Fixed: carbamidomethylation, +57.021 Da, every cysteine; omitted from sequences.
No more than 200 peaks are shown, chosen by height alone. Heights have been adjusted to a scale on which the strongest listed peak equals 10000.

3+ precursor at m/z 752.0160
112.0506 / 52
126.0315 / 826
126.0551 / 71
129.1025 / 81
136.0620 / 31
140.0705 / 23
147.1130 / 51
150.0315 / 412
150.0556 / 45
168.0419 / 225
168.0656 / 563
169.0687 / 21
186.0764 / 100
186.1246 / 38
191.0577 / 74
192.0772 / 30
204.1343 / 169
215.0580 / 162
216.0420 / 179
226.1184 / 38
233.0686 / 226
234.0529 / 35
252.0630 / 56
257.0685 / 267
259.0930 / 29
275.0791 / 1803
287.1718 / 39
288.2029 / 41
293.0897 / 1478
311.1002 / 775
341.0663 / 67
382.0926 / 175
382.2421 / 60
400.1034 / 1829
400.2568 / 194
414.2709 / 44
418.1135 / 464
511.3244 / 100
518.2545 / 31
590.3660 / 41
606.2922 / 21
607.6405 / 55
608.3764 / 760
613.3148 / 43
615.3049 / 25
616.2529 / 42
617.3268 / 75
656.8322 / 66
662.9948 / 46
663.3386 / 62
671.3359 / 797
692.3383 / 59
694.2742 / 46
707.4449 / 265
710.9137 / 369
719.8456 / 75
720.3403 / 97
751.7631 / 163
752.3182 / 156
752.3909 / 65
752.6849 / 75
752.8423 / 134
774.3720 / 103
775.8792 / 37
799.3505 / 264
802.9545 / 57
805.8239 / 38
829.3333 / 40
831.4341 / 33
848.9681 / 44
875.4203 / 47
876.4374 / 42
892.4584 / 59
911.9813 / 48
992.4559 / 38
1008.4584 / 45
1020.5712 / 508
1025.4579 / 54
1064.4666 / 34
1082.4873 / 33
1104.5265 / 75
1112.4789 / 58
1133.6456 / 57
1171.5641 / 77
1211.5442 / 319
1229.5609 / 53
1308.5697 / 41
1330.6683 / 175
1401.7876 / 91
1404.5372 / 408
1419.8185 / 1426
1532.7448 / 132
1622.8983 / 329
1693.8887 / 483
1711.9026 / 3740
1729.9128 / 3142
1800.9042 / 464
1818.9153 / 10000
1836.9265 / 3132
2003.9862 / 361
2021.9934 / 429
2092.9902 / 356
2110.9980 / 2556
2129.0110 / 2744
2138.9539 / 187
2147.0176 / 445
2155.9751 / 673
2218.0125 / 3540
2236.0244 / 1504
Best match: GPAGETGDSGPVGPAGATGAQGEQGK isolated at M+1
Probability correct: 50%
Measured neutral mass: 2253.026 Da (M+1 peak)
What each peak is: 1211.5442 y14-NH3 | 204.1343 y2 | 774.3720 y8 | 129.1025 y1-H2O | 1171.5641 y13 | 1025.4579 b12 | 147.1130 y1 | 875.4203 y9 | 829.3333 b10 | 226.1184 b3 | 186.1246 y2-H2O | 775.8792 y18-H2O++ | 1064.4666 b13-H2O | 1082.4873 b13 | 518.2545 y5 | 606.2922 y14-NH3++

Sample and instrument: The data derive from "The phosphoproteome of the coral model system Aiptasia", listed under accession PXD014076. This sample is of Exaiptasia diaphana origin. Proteolysis was carried out with trypsin. The software merged each recognised isotope cluster into one peak at charge 1.